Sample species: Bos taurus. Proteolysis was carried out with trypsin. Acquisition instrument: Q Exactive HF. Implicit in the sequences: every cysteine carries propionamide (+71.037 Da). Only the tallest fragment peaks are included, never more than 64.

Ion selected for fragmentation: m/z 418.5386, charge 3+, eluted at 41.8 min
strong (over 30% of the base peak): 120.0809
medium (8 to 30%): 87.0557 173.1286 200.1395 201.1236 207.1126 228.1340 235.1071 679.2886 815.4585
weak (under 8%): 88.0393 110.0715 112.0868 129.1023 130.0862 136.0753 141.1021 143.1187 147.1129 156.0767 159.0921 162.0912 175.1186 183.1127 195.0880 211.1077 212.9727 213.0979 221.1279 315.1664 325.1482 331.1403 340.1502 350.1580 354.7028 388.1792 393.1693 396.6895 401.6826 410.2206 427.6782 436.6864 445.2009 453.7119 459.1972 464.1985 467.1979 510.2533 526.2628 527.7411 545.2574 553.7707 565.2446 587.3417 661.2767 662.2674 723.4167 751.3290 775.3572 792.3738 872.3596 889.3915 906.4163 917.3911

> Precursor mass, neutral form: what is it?
M = (m/z − 1.00728) × 3 = 1252.594 Da.

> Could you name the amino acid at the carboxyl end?
That is histidine (H).

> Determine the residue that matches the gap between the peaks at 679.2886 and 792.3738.
The distance between the peaks is 113.0852, which fits the residue mass of leucine or isoleucine (L/I), 113.0841.

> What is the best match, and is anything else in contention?
FSLNLNTNHGH - 99%

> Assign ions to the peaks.
- y1, 156.0767
- y2, 213.0979
- y3, 350.1580
- y4, 464.1985
- y5, 565.2446
- y6, 679.2886
- y6^2+, 340.1502
- y7, 792.3738
- y7^2+, 396.6895
- y8, 906.4163
- y8^2+, 453.7119
- y9^2+, 510.2533
- y10^2+, 553.7707
- b2, 235.1071
- y2-H2O, 195.0880
- y6-H2O, 661.2767
- y6-NH3, 662.2674
- y6-H2O^2+, 331.1403
- y7-NH3^2+, 388.1792
- y8-NH3, 889.3915
- y10-NH3^2+, 545.2574
- a2, 207.1126
- internal SL-CO, 173.1286
- internal SL-H2O, 183.1127
- internal LN-CO, 200.1395
- internal SL, 201.1236
- internal LN, 228.1340
- internal SLN, 315.1664
- internal NTNH, 467.1979
- imm(N), 87.0557
- imm(H), 110.0715
- imm(F), 120.0809

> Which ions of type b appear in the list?
b2.

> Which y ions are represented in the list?
y1, y2, y3, y4, y5, y6, y7, y8, y9 and y10.

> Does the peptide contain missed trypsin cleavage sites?
No missed cleavages.